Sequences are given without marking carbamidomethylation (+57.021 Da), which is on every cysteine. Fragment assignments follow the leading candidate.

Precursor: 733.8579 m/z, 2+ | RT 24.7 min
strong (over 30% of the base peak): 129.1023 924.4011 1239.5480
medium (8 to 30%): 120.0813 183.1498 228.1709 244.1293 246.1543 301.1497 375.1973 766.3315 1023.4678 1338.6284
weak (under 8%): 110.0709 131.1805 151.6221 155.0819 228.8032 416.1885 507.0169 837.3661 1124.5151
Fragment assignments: imm(F) 120.08, b2 228.17, y2 246.15, y3 375.20, y6 766.33, y7 837.37, y8 924.40, y9 1023.47, y10 1124.52, y11 1239.55
Peptide: KVDTVSAFEDEAR
How sure: 99%
Matched intensity: 47%
Protein match: Gluconate kinase (CCNA_00968, A0A0H3C6T3)
Taxon: Caulobacter vibrioides
Neutral mass: 1465.701 Da

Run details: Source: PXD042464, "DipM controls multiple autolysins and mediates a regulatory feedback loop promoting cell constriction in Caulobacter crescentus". The material is from Caulobacter vibrioides. Recorded for this sample: strain: NA1000 derivative; material: cells; extract: anti-FLAG co-immunoprecipitation after formaldehyde crosslinking. Digestion was done with trypsin. Tandem mass spectra were obtained on Q Exactive Plus by means of HCD fragmentation.